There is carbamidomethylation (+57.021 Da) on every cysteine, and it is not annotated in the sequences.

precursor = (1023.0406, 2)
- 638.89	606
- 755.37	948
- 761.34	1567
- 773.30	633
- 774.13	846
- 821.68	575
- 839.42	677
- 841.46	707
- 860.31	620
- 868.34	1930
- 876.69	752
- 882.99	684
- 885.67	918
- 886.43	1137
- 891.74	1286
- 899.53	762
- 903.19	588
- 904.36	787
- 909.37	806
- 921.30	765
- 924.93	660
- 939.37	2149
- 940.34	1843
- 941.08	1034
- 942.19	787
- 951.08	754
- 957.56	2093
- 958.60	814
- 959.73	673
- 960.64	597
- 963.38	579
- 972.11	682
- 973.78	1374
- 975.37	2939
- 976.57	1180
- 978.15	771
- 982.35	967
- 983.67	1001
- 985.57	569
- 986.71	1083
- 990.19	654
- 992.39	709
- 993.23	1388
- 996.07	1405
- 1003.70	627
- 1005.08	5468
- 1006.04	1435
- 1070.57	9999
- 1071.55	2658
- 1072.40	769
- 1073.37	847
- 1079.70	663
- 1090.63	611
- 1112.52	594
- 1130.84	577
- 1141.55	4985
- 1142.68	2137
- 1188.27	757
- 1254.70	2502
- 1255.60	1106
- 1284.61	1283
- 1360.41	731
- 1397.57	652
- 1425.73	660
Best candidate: GGSSGSTSGLLAPLVLSDDLAK
Conf.: 90%
Mods: none; Calculated mass: 2044.0688 Da; Intensity explained: 40%; Stretches of unproven order: G1-L10, P13-L14, S17-K22
Fragment assignments:
761.34: y7
773.30: b10-H2O
860.31: y8
886.43: b11-H2O
904.36: b11
975.37: b12
1070.57: y10
1071.55: y10+i
1141.55: y11
1142.68: y11+i
1254.70: y12
1255.60: y12+i
1284.61: b15
1397.57: b16

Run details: Digestion was done with trypsin. For these spectra the fragmentation method was CID. Expect fragment mass errors of up to 0.5 m/z.